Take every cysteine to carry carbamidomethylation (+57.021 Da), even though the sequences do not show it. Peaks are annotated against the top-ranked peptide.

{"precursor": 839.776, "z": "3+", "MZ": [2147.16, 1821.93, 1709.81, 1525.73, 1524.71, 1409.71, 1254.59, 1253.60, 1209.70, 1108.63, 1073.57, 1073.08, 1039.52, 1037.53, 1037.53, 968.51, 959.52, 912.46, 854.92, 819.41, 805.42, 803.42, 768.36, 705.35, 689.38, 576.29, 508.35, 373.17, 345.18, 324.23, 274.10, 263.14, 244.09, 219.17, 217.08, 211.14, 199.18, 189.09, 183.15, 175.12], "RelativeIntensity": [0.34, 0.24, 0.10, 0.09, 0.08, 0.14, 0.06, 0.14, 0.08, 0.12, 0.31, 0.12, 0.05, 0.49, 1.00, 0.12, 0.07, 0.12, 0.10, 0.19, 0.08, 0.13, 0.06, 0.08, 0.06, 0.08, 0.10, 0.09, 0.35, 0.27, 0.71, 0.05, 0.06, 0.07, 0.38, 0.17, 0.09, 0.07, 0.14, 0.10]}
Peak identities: y1 at 175.12; y5 at 576.29; y6 at 689.38; y7 at 803.42; y9 at 1037.53; y11 at 1253.60; y13 at 1409.71; y13^2+ at 705.35; y14 at 1524.71; y15^2+ at 819.41; y16^2+ at 854.92; y17 at 1821.93; y20^2+ at 1073.08; b2 at 217.08; b3 at 274.10; b4 at 373.17; b11 at 1108.63; a2 at 189.09; a4 at 345.18; int(PL-CO) at 183.15; int(PL) at 211.14; int(PLL) at 324.23; int(PLLLA) at 508.35
Suggested sequence: SEGVPLLLALDGVTDPHNLGACLR (prob. 99%)
Modified residues: only the fixed ones
Formula: C109H181N31O35S
Calculated mass: 2516.3057 Da
Bond coverage: 14 of 23
Organism: Pseudomonas aeruginosa

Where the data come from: Species: Pseudomonas aeruginosa BWHPSA046. Conditions of this sample: strain: PAO1; material: total cell lysate; extract: streptavidin enrichment of desthiobiotin-clicked proteins. Cleaved with trypsin. The mass spectrometer was Q Exactive Plus. Where isotope peaks gave a fragment's charge, it was converted to its singly charged m/z.